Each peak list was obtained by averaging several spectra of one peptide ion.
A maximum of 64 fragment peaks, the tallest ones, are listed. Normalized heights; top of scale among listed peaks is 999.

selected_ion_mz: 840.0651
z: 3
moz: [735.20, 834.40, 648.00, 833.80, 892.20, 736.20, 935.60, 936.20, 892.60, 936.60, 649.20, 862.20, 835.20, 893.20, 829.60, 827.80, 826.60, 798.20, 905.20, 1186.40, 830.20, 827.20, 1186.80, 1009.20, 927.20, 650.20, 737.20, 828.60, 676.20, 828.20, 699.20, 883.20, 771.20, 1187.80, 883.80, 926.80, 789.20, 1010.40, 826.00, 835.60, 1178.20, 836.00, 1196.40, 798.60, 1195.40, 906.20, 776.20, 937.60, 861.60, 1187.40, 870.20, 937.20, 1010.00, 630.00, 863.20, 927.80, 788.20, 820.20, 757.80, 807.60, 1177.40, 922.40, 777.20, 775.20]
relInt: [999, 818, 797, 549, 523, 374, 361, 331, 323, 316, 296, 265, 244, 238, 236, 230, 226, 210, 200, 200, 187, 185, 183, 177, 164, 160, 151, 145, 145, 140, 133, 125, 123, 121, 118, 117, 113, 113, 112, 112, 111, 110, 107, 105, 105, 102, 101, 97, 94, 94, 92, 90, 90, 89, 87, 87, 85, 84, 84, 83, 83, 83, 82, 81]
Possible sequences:
* GPAEC[+57.0215]LAYFSVSETTGLSPEQFK (prob. 90%)
Mods: carbamidomethylation on C5 | Elemental formula: C112H168N26O38S | Theoretical neutral mass: 2517.1734 Da | Matched intensity: 40% | Bonds covered: 8 of 22
Assignments:
| m/z | ion |
|---|---|
| 648.00 | y5+ |
| 735.20 | y6+ +S |
| 905.20 | y8+ +GL |
| 699.20 | b7+ |
| 862.20 | b8+ +Y |
| 1009.20 | b9+ +F |
| 1195.40 | b11+ +SV |
| 892.20 | b17++ |
| 935.60 | b18++ +S |
| 1186.40 | b22++ |
| 830.20 | y7-H2O+ |
| 833.80 | parent-H2O+++ |
| 736.20 | y6+ iso1 |
| 863.20 | b8+ iso1 |
| 906.20 | y8+ iso1 |

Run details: Taxonomy: Danio rerio. Fragmentation mode: CID. Expect fragment mass errors of up to 0.5 m/z.